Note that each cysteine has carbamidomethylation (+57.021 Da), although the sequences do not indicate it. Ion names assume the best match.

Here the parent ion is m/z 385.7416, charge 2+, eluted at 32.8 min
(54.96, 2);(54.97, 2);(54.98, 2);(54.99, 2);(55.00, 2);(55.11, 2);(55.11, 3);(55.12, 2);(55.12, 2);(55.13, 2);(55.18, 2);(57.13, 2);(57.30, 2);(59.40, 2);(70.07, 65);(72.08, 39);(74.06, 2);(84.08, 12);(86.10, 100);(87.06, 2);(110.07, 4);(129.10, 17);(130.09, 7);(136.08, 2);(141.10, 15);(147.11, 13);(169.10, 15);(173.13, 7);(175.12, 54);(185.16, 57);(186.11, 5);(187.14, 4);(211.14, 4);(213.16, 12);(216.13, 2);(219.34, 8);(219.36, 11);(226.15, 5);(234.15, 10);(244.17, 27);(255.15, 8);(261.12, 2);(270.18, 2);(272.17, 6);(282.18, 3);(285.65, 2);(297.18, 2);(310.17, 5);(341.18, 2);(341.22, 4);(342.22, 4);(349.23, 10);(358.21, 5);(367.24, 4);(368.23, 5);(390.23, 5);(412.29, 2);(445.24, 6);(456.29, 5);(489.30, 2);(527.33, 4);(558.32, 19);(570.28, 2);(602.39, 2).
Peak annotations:
147.11 → y1 +K
244.17 → y2 +P
358.21 → y3 +N
445.24 → y4 +S
558.32 → y5 +L
213.16 → b2 +LV
129.10 → y1-H2O
130.09 → y1-NH3
226.15 → y2-H2O
341.18 → y3-NH3
185.16 → a2
70.07 → P immonium
72.08 → V immonium
84.08 → K-NH3 immonium
86.10 → L/I immonium
87.06 → N immonium
Candidate sequences:
  LVLSNPK (98%)
Calculated monoisotopic mass: 769.4698 Da
Bonds covered: 5 of 6
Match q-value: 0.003
Order not fixed by the main ion series: L1-V2

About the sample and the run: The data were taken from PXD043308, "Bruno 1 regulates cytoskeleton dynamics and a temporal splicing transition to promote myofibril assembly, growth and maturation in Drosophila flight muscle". Origin (species): Drosophila melanogaster. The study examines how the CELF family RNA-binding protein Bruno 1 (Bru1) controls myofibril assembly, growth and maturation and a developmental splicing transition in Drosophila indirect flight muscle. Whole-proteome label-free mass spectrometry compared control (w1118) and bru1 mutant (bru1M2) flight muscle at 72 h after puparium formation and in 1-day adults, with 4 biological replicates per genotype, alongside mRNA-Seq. Conditions of this sample: material: flight muscle. Proteins were cut into peptides with trypsin. Fragment spectra were generated by HCD and measured on Q Exactive HF.